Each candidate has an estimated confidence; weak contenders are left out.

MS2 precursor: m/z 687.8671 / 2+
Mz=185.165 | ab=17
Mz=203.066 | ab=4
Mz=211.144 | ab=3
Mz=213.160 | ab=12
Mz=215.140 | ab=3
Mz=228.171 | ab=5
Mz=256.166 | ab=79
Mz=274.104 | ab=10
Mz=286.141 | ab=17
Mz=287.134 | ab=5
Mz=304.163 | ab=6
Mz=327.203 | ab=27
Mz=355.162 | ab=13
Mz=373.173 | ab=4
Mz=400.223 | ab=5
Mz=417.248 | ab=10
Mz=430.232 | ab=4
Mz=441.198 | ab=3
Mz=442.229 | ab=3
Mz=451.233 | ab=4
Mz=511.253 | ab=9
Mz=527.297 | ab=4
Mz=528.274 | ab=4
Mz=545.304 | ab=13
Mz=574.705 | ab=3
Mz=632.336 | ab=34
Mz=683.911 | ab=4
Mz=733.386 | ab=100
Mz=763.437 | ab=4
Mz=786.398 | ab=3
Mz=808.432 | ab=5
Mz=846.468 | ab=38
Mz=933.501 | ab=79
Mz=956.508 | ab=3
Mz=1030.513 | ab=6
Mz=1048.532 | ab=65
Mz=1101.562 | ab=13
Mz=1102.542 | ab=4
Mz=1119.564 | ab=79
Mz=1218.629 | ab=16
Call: (+43.01)-LVADSITSQLER - 80% / none of these - 20%
Neutral mass: 1373.720 Da
Fragment assignments: y6 = 733.386 | y8 = 933.501 | b2 = 256.166 | y10 = 1119.564 | y9 = 1048.532 | y7 = 846.468 | y5 = 632.336 | b3 = 327.203 | internal-VAD = 286.141 | y11 = 1218.629 | y10-18 = 1101.562 | y4 = 545.304 | y3 = 417.248 | internal-ADS = 274.104 | b5-18 = 511.253 | y2 = 304.163 | y9-18 = 1030.513 | a2 = 228.171 | y3-17 = 400.223 | y2-17 = 287.134 | y10-17 = 1102.542 | y4-17 = 528.274 | internal-ITSQ = 430.232 | internal-VADS = 373.173 | internal-DS = 203.066 | y4-18 = 527.297 | b4 = 442.229 | internal-IT = 215.140

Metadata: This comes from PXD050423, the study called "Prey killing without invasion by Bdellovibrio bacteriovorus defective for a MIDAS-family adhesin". Conditions of this sample: organism: Escherichia coli prey with Bdellovibrio bacteriovorus predator; strain: B. bacteriovorus HD100 Δbd0875 on E. coli S17-1; material: empty bdelloplasts enriched by Percoll gradient; genotype: predator deletion of bd0875 (MIDAS adhesin). The enzyme used for digestion was trypsin. Fragmentation by HCD; spectra measured on Q Exactive.